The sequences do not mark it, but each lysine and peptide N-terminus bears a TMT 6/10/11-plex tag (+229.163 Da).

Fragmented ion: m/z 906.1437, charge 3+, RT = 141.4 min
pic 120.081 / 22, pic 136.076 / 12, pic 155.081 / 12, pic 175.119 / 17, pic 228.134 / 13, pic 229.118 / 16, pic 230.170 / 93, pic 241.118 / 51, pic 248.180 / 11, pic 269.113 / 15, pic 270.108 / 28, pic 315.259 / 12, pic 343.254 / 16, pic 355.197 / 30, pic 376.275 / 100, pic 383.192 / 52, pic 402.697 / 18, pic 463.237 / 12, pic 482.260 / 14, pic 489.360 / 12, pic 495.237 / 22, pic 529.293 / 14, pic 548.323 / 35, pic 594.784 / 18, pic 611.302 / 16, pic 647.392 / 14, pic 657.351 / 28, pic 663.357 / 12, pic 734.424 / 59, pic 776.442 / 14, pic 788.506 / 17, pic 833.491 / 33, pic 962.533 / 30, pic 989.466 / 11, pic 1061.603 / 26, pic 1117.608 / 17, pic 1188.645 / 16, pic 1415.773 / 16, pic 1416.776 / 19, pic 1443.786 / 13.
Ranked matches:
1) QGGGQM[Oxidation]NAQAINLANNLLNNLFR | fairly high, 90%
Modifications: oxidation on M6 | Theoretical neutral mass: 2715.4078 Da | Error: +0.6 ppm | Explained intensity: 28% | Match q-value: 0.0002 | Neutral mass: 2715.409 Da | Residues the ladder does not order: Q1-G4, M6-A8, Q9-I11, N12-L13, N15-L17, N19-F22
Peak annotations: 120.081 = imm(F), 175.119 = y(1), 230.170 = intact tag, 529.293 = b(4), 657.351 = b(5), 663.357 = y(5), 776.442 = y(6), 989.466 = b(8), 1117.608 = y(9), 1188.645 = y(10), 1415.773 = y(12), 1416.776 = y(12) iso1

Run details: Organism of origin: Drosophila melanogaster. Conditions of this sample: run type: fraction series; strain: w1118; material: thorax (skeletal muscle), male; mixed conditions: age 1 week and 8 weeks; fraction: 12. For digestion, trypsin was used. The instrument was Orbitrap Fusion, and the fragmentation method was HCD.